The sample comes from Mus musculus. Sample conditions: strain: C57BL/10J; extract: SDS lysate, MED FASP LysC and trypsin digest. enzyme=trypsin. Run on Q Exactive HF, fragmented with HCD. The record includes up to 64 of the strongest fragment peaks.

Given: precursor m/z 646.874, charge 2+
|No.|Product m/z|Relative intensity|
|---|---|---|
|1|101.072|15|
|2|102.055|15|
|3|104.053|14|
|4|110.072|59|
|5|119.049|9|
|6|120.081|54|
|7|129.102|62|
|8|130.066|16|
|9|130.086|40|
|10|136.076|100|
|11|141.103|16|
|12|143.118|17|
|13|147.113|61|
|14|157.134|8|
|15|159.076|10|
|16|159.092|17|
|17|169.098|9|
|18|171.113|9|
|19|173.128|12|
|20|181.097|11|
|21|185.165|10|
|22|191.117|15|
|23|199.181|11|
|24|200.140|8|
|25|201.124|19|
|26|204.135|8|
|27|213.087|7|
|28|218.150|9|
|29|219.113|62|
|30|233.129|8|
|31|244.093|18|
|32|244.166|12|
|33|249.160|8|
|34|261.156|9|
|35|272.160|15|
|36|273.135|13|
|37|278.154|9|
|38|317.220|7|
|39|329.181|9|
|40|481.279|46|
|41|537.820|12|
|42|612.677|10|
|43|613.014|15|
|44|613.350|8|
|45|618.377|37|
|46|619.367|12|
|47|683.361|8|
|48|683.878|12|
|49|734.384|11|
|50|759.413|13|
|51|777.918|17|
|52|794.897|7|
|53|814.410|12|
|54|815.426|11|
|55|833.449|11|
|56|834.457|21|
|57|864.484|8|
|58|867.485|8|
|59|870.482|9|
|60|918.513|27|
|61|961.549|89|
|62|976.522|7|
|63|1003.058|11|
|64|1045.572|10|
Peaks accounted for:
mz,ion
120.081,Imm-F
129.102,y1-H2O
130.086,y1-NH3
136.076,Imm-Y
143.118,int(VA-CO)
147.113,y1
171.113,int(VA)
191.117,a2
200.140,y2-H2O
201.124,y2-NH3
218.150,y2
219.113,b2
317.220,y3
481.279,y8 2+
537.820,y9 2+
961.549,y8
976.522,b8
Proposed peptide: FALPYIRDVAK
Confidence: firm
Not ruled out: none
Modified residues: none | Chemical formula: C62H97N15O15 | Theoretical neutral mass: 1291.7289 Da | Explained intensity: 50% | Cleavages seen: 5 of 10 | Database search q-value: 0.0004 | Protein match: Uroporphyrinogen decarboxylase (Urod, P70697) | Location: 232-242 | Neutral mass: 1291.733 Da